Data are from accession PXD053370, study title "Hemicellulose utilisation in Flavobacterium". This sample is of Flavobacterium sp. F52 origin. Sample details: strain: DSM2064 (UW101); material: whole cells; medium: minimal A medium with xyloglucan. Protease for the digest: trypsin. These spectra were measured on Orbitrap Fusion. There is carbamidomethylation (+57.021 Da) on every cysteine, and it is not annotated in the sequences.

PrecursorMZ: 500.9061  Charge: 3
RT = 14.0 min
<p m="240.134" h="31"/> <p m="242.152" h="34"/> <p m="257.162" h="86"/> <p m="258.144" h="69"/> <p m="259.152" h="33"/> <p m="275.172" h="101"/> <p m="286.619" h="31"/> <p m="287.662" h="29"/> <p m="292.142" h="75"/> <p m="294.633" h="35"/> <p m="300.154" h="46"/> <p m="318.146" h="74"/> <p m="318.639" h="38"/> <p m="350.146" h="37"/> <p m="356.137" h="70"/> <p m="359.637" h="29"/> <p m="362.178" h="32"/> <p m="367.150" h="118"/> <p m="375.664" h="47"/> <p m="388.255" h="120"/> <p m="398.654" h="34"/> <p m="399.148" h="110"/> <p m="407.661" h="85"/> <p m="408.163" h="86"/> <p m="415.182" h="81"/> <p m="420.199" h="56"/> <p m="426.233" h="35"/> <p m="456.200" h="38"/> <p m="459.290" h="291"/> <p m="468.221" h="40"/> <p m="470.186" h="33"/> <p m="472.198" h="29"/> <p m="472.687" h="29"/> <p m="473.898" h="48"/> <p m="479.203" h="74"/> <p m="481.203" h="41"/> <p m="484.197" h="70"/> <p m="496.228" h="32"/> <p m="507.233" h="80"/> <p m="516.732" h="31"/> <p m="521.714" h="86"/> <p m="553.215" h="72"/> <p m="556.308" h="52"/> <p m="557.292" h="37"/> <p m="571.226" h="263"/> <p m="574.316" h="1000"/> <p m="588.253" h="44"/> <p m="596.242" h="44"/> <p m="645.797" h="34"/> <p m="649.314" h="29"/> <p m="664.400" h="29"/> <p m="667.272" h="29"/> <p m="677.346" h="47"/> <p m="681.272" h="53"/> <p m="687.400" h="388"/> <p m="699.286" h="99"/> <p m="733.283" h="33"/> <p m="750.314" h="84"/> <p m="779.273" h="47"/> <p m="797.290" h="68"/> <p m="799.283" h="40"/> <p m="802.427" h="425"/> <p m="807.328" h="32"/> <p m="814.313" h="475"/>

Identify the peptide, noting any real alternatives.
1. M(+15.99)AHQSQDLDAIQK: 99%

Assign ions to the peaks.
y5	574.316
b7	814.313
y7	802.427
y6	687.400
y4	459.290
b5	571.226
y3	388.255
b7-NH3++	399.148
y2	275.172
b6	699.286
b7++ iso1	408.163
y2-H2O	257.162
b9++	521.714
b7++	407.661
b7-CH4SO	750.314
internal DLDA	415.182
b5-CH4SO	507.233
b3-CH4SO	292.142
b5-H2O	553.215
b3	356.137
b4	484.197
y2-NH3	258.144
b7-NH3	797.290
b4-CH4SO	420.199
b6-H2O	681.272
y5-H2O	556.308
y12++	677.346
internal LDA	300.154
a4	456.200
y5-NH3	557.292
b6++	350.146
b7-H2O++	398.654
y5++	287.662